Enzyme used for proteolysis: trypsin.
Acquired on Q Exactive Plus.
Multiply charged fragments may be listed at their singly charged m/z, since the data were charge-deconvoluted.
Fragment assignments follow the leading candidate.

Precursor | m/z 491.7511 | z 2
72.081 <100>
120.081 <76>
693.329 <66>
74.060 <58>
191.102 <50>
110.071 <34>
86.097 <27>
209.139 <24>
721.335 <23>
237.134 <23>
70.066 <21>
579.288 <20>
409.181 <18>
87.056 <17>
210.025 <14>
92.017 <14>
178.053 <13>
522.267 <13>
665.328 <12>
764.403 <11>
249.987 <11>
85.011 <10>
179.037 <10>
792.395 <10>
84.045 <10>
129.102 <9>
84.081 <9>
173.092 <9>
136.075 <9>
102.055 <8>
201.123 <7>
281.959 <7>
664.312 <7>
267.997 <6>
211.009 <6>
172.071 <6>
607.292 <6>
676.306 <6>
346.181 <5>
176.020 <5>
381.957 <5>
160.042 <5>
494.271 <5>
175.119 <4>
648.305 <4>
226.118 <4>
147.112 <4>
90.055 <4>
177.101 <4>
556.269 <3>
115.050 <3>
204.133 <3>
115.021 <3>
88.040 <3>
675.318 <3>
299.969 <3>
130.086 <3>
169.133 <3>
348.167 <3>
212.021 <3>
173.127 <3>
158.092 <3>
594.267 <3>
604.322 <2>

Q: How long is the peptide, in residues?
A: Peptide length = 10 residues.

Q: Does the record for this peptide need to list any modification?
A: No, there is none to report.

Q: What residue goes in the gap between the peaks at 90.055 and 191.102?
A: Subtraction gives 101.047, which matches the residue mass of threonine (T) (101.048).

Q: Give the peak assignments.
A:
y1 +A	90.055
y2 +T	191.102
b2 +HV	237.134
b4 +GD	409.181
b5 +L	522.267
b6 +G	579.288
b7 +N	693.329
b8 +V	792.395
y2-H2O	173.092
b7-H2O	675.318
b7-NH3	676.306
a2	209.139
a5	494.271
a8	764.403
int(GN)	172.071
int(VT-CO)	173.127
int(VT)	201.123
V immonium	72.081
T immonium	74.060
L/I immonium	86.097
N immonium	87.056
D immonium	88.040
H immonium	110.071

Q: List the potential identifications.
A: HVGDLGNVTA
P(correct): 99%

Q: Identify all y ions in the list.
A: y1 and y2.

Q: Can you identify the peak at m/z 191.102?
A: At m/z 191.102 the ion is y2, which denotes the last 2 residues (TA), charge 1+.

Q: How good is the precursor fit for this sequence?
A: That is an error of -0.3 ppm, since the calculated m/z is 491.7513.

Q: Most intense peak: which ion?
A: mz=72.081; ion=V immonium; description=the immonium ion of valine